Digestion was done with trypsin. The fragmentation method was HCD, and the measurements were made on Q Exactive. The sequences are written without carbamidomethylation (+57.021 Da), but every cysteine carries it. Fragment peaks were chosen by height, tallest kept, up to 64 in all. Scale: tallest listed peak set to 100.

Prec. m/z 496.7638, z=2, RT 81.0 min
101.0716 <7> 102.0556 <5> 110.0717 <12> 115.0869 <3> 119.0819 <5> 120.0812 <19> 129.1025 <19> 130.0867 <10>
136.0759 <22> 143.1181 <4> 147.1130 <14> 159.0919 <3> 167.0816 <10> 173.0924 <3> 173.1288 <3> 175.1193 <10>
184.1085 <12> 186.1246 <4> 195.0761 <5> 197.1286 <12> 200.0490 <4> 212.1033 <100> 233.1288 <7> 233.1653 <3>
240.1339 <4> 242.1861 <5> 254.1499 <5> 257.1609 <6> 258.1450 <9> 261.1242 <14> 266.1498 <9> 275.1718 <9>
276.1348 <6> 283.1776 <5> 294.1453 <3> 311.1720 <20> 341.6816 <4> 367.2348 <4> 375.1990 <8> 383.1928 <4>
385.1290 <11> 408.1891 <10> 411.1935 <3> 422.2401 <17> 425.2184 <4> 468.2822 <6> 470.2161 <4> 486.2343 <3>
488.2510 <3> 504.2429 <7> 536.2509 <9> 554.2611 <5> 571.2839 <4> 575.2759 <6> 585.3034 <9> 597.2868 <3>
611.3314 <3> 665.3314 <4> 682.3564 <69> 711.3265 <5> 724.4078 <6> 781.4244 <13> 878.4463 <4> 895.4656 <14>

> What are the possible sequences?
PNVPYFQK
Chance of being right: 0.99
Next best: nothing close

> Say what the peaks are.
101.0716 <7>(imm. Q) 102.0556 <5>(none) 110.0717 <12>(none) 115.0869 <3>(none) 119.0819 <5>(none) 120.0812 <19>(imm. F) 129.1025 <19>(y1-H2O) 130.0867 <10>(y1-NH3)
136.0759 <22>(imm. Y) 143.1181 <4>(none) 147.1130 <14>(y1) 159.0919 <3>(none) 167.0816 <10>(none) 173.0924 <3>(none) 173.1288 <3>(none) 175.1193 <10>(none)
184.1085 <12>(a2) 186.1246 <4>(none) 195.0761 <5>(b2-NH3) 197.1286 <12>(internal VP) 200.0490 <4>(none) 212.1033 <100>(b2) 233.1288 <7>(internal PY-CO) 233.1653 <3>(none)
240.1339 <4>(none) 242.1861 <5>(none) 254.1499 <5>(none) 257.1609 <6>(y2-H2O) 258.1450 <9>(y2-NH3) 261.1242 <14>(internal PY) 266.1498 <9>(none) 275.1718 <9>(y2)
276.1348 <6>(internal FQ) 283.1776 <5>(a3) 294.1453 <3>(b3-NH3) 311.1720 <20>(b3) 341.6816 <4>(y5(2+)) 367.2348 <4>(none) 375.1990 <8>(none) 383.1928 <4>(none)
385.1290 <11>(none) 408.1891 <10>(internal PYF) 411.1935 <3>(none) 422.2401 <17>(y3) 425.2184 <4>(none) 468.2822 <6>(none) 470.2161 <4>(none) 486.2343 <3>(none)
488.2510 <3>(p-NH3(2+)) 504.2429 <7>(none) 536.2509 <9>(internal PYFQ) 554.2611 <5>(b5-NH3) 571.2839 <4>(b5) 575.2759 <6>(none) 585.3034 <9>(y4) 597.2868 <3>(none)
611.3314 <3>(none) 665.3314 <4>(y5-NH3) 682.3564 <69>(y5) 711.3265 <5>(none) 724.4078 <6>(none) 781.4244 <13>(y6) 878.4463 <4>(y7-NH3) 895.4656 <14>(y7)

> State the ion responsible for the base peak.
Identity of m/z 212.1033: b2 - the first 2 residues (PN), charge 1+.

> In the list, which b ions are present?
b2, b3 and b5.